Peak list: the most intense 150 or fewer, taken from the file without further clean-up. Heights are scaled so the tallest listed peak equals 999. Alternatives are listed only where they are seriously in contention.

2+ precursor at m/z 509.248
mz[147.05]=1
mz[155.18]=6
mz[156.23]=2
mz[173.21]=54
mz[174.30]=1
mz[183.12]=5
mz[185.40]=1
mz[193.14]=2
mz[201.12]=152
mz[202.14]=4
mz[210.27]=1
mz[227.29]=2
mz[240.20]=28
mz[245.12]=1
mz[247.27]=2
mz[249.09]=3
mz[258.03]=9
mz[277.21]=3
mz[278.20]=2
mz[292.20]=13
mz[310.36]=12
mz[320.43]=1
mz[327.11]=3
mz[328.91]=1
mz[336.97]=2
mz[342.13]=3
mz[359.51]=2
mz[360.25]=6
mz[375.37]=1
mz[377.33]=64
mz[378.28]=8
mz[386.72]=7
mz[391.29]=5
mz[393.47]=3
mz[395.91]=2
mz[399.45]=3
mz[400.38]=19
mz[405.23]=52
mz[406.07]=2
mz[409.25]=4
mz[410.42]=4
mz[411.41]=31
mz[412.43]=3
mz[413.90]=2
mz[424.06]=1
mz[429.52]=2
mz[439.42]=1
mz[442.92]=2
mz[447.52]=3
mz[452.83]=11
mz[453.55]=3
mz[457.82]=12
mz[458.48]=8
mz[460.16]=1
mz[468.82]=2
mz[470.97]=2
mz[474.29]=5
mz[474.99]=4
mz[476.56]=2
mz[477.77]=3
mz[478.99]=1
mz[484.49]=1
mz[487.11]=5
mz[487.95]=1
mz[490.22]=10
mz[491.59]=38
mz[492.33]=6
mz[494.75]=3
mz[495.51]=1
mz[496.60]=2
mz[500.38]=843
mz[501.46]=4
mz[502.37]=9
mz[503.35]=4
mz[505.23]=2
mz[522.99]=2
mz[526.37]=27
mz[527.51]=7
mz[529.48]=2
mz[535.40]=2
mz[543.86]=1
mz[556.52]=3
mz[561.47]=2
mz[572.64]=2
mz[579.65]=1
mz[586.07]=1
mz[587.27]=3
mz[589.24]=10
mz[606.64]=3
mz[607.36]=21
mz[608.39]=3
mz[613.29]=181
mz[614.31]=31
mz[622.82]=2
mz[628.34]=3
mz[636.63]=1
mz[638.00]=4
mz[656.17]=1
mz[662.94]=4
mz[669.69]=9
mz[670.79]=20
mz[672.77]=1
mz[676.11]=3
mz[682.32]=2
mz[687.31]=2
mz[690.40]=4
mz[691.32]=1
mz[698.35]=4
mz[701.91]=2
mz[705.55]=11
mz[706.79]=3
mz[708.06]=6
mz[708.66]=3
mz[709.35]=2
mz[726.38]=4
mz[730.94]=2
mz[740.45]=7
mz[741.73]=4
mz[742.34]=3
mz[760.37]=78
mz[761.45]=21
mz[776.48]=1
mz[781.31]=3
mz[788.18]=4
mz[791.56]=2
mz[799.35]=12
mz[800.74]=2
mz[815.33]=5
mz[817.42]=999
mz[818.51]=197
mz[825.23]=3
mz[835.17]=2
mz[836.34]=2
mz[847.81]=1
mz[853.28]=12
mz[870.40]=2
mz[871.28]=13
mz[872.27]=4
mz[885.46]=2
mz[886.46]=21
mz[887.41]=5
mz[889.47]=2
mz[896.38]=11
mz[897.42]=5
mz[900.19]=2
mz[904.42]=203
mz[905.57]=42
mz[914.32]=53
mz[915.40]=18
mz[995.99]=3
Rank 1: LSGFSDTYK
Certainty: 99%
Molecular formula: C46H68N10O16
Monoisotopic mass: 1016.4815 Da
Matched intensity: 84%
Measured neutral mass: 1016.481 Da
Residues the ladder does not order: T7-K9
Annotated peaks:
  817.42 y7
  500.38 precursor-H2O 2+
  904.42 y8
  818.51 y7 M+1
  613.29 y5
  201.12 b2
  760.37 y6
  377.33 a4
  173.21 a2
  405.23 b4
  905.57 y8 M+1
  614.31 y5 M+1
  411.41 y3
  240.20 b3-H2O
  526.37 y4
  761.45 y6 M+1
  607.36 b6
  886.46 y8-H2O
  527.51 y4 M+1
  887.41 y8-H2O M+1
  608.39 b6 M+1
  412.43 y3 M+1
  406.07 b4 M+1

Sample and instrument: Organisms in this study: Bathymodiolus thermophilus and Bathymodiolus azoricus. Sample conditions: material: gill tissue. Proteins were cut into peptides with trypsin. Expect fragment mass errors of up to 0.5 m/z.